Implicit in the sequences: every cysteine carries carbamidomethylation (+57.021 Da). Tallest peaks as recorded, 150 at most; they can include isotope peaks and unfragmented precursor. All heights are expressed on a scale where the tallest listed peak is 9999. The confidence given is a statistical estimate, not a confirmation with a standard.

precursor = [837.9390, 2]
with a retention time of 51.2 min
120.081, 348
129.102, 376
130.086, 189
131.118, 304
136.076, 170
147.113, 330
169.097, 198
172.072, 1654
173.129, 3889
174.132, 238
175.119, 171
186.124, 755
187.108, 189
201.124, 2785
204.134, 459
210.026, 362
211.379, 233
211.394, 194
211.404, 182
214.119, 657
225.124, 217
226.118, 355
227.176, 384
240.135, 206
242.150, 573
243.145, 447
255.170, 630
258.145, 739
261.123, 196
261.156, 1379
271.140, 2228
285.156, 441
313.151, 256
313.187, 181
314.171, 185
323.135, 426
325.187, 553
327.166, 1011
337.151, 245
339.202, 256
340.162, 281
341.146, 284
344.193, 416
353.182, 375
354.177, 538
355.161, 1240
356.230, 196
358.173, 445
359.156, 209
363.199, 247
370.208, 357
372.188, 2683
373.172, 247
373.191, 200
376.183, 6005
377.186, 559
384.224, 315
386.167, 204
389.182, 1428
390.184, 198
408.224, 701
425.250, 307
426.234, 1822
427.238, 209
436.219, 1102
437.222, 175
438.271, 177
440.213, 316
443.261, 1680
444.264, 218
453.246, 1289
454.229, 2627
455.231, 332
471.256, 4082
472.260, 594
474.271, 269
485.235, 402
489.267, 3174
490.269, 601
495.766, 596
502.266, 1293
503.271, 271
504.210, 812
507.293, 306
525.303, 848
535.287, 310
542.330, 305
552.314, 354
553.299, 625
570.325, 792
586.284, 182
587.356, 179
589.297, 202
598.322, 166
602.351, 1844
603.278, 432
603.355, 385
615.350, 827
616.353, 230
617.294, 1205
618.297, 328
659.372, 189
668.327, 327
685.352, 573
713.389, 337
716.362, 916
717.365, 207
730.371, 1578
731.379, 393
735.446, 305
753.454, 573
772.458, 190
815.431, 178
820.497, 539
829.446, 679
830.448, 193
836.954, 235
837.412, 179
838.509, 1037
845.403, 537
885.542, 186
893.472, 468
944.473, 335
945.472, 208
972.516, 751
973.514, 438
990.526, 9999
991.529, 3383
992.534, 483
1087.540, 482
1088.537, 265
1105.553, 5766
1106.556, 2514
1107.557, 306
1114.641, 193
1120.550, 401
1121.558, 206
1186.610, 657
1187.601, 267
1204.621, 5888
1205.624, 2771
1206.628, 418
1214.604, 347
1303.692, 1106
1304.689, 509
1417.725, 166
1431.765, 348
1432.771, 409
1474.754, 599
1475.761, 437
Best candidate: SLGNVVDPYQIIN[Deamidated]GGK, probability 99%
Modified residues: deamidation on N13
Formula: C74H119N19O25
Precursor mass error: +0.6 ppm
Matched intensity: 76%
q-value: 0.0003
Protein match: Isoleucine--tRNA ligase (ileS, P73505)
Location: 615-630
Neutral mass: 1673.863 Da
Stretches of unproven order: S1-L2, Y9-Q10
Peak identities: y1-H2O = 129.102 | y1-NH3 = 130.086 | imm. Y = 136.076 | y1 = 147.113 | internal GN = 172.072 | a2 = 173.129 | a2 isotope = 174.132 | y2-H2O = 186.124 | y2-NH3 = 187.108 | b2 = 201.124 | y2 = 204.134 | internal NV = 214.119 | internal II = 227.176 | b3-H2O = 240.135 | internal QI = 242.150 | y3-H2O = 243.145 | b3 = 258.145 | internal PY = 261.123 | y3 = 261.156 | internal GNV = 271.140 | internal LGN = 285.156 | internal NVV = 313.187 | internal VVD = 314.171 | a4 = 344.193 | b4-H2O = 354.177 | b4-NH3 = 355.161 | y4-H2O = 358.173 | y4-NH3 = 359.156 | internal GNVV = 370.208 | b4 = 372.188 | b4 isotope = 373.191 | y4 = 376.183 | y4 isotope = 377.186 | internal LGNV = 384.224 | internal PYQ = 389.182 | internal PYQ isotope = 390.184 | a5 = 443.261 | a5 isotope = 444.264 | b5-H2O = 453.246 | b5-NH3 = 454.229 | b5-NH3 isotope = 455.231 | b5 = 471.256 | b5 isotope = 472.260 | y5 = 489.267 | y5 isotope = 490.269 | y9++ = 495.766 | internal PYQI = 502.266 | internal PYQI isotope = 503.271 | internal DPYQ = 504.210 | a6 = 542.330 | b6-H2O = 552.314 | b6-NH3 = 553.299 | b6 = 570.325 | y6 = 602.351 | y6 isotope = 603.355 | internal PYQII = 615.350 | internal PYQII isotope = 616.353 | b7-NH3 = 668.327 | b7 = 685.352 | y7-NH3 = 713.389 | y8 = 893.472 | y9 = 990.526 | y9 isotope = 991.529 | y9 2nd isotope = 992.534 | y10-H2O = 1087.540 | y10-H2O isotope = 1088.537 | y10 = 1105.553 | y10 isotope = 1106.556 | y10 2nd isotope = 1107.557 | b11 = 1186.610 | y11 = 1204.621 | y11 isotope = 1205.624 | y11 2nd isotope = 1206.628 | y12 = 1303.692 | y12 isotope = 1304.689 | y13 = 1417.725 | y14 = 1474.754 | y14 isotope = 1475.761

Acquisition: In terms of species, the sample is from Synechocystis sp. PCC 6803 substr. GT-I. Conditions of this sample: strain: PCC 6803 substrain GT-I; material: cells; medium: BG-11; setting: turbidostat photobioreactor, artificial day-night light regime, 7% CO2. Protein digestion was performed with trypsin. Acquisition details: instrument Q Exactive HF, fragmentation HCD.